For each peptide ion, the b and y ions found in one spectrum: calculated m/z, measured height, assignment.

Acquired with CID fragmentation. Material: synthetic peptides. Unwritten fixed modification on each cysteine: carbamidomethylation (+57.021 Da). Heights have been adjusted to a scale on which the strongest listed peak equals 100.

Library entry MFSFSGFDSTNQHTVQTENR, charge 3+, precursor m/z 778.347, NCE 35
279.116 6 b2
366.148 3 b3
513.217 2 b4
519.252 1 y4
600.249 2 b5
613.797 3 y10++
647.311 3 y5
657.270 2 b6
664.321 3 y11++
707.837 9 y12++
743.806 1 b13++
746.379 3 y6
765.351 11 y13++
838.885 11 y14++
847.427 2 y7
867.396 40 y15++
910.912 52 y16++
919.365 2 b8
984.486 27 y8
1027.962 100 y18++
1079.960 1 b19++
1101.496 20 y19++

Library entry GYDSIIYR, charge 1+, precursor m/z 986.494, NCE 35
536.235 2 b5
564.350 1 y4
649.319 1 b6
651.382 100 y5
766.409 4 y6
812.383 1 b7

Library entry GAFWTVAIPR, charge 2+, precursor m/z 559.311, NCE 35
175.119 7 y1
272.172 100 y2
276.134 11 b3
328.708 2 y6++
385.256 79 y3
421.748 11 y7++
456.293 68 y4
462.214 36 b4
495.282 23 y8++
530.801 64 y9++
555.361 14 y5
656.409 35 y6
662.330 42 b6
733.367 50 b7
842.488 18 y7
846.451 93 b8
943.504 5 b9
989.557 7 y8

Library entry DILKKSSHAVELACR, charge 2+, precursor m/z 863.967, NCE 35
335.150 2 y2
342.202 5 b3
406.187 7 y3
470.297 3 b4
519.271 20 y4
565.275 3 y10++
598.392 10 b5
629.322 15 y11++
648.313 25 y5
661.377 3 b12++
685.424 10 b6
693.370 27 y12++
696.896 10 b13++
747.382 19 y6
749.912 34 y13++
772.456 5 b7
776.911 8 b14++
806.454 80 y14++
818.419 47 y7
909.515 10 b8
955.478 25 y8
980.552 14 b9
1042.510 36 y9
1079.621 10 b10
1129.542 100 y10
1208.663 15 b11
1257.637 59 y11
1321.747 5 b12
1385.732 3 y12
1392.785 3 b13
1552.815 5 b14

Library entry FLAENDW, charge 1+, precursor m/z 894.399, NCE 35
261.160 5 b2
320.124 6 y2
332.197 6 b3
434.167 12 y3
461.239 18 b4
563.210 15 y4
575.282 20 b5
634.247 47 y5
690.309 100 b6
747.331 4 y6

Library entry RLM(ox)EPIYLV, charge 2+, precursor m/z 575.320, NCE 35
231.170 5 y2
394.234 4 y3
460.239 11 b7++
507.318 2 y4
516.781 100 b8++
546.270 1 b4
756.407 8 b6
919.471 17 b7
1032.555 3 b8

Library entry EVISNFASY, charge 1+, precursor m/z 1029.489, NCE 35
340.150 1 y3
342.202 2 b3
429.234 2 b4
487.219 5 y4
543.277 11 b5
601.262 18 y5
688.294 51 y6
690.346 83 b6
761.383 100 b7
801.378 48 y7
848.415 92 b8
900.446 1 y8

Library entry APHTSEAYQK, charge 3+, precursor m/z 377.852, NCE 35
147.113 8 y1
169.097 2 b2
204.106 1 b4++
219.621 12 y3++
247.622 6 b5++
255.140 31 y4++
275.171 12 y2
306.156 7 b3
312.143 49 b6++
319.661 2 y5++
347.661 31 b7++
363.177 14 y6++
407.204 6 b4
413.701 6 y7++
429.193 7 b8++
438.235 94 y3
482.230 10 y8++
493.222 8 b9++
494.236 8 b5
509.272 88 y4
530.757 100 y9++
623.278 29 b6
638.314 12 y5
694.315 11 b7
725.346 2 y6
826.394 2 y7
857.379 4 b8

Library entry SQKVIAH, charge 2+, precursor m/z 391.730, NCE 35
156.077 55 y1
216.098 44 b2
227.114 21 y2
284.184 7 y5++
314.195 2 b6++
340.198 27 y3
344.193 8 b3
348.214 5 y6++
439.266 52 y4
443.261 19 b4
556.345 14 b5
567.361 100 y5
627.382 51 b6

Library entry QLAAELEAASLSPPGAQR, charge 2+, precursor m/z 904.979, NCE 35
303.178 1 y2
374.215 1 y3
431.236 2 y4
528.289 2 y5
625.342 100 y6
626.351 8 b6
712.374 35 y7
713.370 5 y14++
748.889 1 y15++
755.393 3 b7
784.407 1 y16++
825.458 6 y8
826.430 5 b8
840.949 8 y17++
897.468 3 b9
912.490 8 y9
983.527 5 y10
984.500 7 b10
1054.564 3 y11
1097.584 9 b11
1183.607 3 y12
1184.616 59 b12
1506.780 1 b16
1634.838 2 b17

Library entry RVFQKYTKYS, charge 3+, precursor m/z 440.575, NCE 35
128.592 21 b2++
199.108 4 y3++
202.126 2 b3++
249.632 2 y4++
256.177 13 b2
266.156 4 b4++
269.113 17 y2
330.203 4 b5++
331.163 36 y5++
395.211 17 y6++
397.208 32 y3
403.245 100 b3
411.735 68 b6++
459.240 6 y7++
462.259 6 b7++
498.256 38 y4
526.306 81 b8++
531.304 89 b4
532.774 19 y8++
582.308 2 y9++
607.838 40 b9++
659.399 40 b5
661.319 62 y5
789.414 9 y6
822.462 2 b6
923.510 2 b7

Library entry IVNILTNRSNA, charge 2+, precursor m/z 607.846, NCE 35
204.098 5 y2
213.160 9 b2
281.141 1 y5++
291.130 8 y3
327.203 39 b3
331.664 1 y6++
388.206 2 y7++
440.287 53 b4
444.749 3 y8++
447.231 15 y4
462.785 7 b8++
501.770 18 y9++
506.301 23 b9++
551.304 8 y10++
553.371 54 b5
561.274 43 y5
563.322 97 b10++
654.419 15 b6
662.322 99 y6
768.461 4 b7
775.406 100 y7
888.490 19 y8
924.562 29 b8
1002.533 37 y9
1011.595 30 b9

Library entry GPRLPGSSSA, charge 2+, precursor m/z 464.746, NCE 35
177.087 8 y2
264.119 4 y3
311.183 3 b3
333.190 2 b7++
376.706 13 b8++
408.173 2 y5
420.222 100 b9++
424.267 26 b4
505.225 23 y6
521.319 2 b5
578.341 4 b6
618.309 2 y7
665.373 14 b7
752.405 18 b8
839.437 2 b9

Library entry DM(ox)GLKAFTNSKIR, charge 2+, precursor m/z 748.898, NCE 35
320.091 9 b3
503.330 6 y4
532.814 9 y9++
589.356 6 y10++
617.373 26 y5
617.867 11 y11++
632.307 6 b6
691.385 100 y12++
718.421 26 y6
865.489 26 y7
936.526 40 y8
1064.621 17 y9
1081.498 6 b10